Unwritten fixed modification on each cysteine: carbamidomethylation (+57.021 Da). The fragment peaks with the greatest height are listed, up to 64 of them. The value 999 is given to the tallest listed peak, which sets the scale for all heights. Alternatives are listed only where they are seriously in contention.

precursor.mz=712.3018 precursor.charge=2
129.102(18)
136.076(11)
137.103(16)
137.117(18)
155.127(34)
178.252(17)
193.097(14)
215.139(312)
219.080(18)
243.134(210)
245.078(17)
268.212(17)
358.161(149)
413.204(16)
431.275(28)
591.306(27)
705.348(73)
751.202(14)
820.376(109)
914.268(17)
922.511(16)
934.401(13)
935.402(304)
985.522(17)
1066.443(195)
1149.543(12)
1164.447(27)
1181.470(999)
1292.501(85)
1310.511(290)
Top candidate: IEDMDDNCYLK[+8.0142] - 99%
Mods: a heavy SILAC label on K11
Formula: C52[13C]6H90N12[15N]2O23S2
Error: +0.3 ppm
Cleavages seen: 10 of 10
Taxon: Homo sapiens
Precursor neutral mass: 1422.589 Da
Stretches of unproven order: none
Peaks accounted for:
155.13,y1 +K[+8.0142]
268.21,y2 +L
431.28,y3 +Y
591.31,y4 +C
705.35,y5 +N
820.38,y6 +D
935.40,y7 +D
1066.44,y8 +M
1181.47,y9 +D
1310.51,y10 +E
243.13,b2 +IE
358.16,b3 +D
137.12,y1-H2O
1164.45,y9-NH3
1292.50,y10-H2O
215.14,a2
245.08,int ED
136.08,immonium Y

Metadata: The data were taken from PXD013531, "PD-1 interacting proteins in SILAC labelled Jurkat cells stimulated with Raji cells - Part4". Sample: Homo sapiens. Experimental condition: strain: Jurkat T cells with heavy-labelled Raji B cells; material: PD-1-OST affinity-purified complexes from cell lysate; extract: Strep-Tactin affinity purification. Proteins were digested with trypsin. The measurements were made on Orbitrap Fusion Lumos. Charge deconvolution was applied to those fragments whose charge was readable.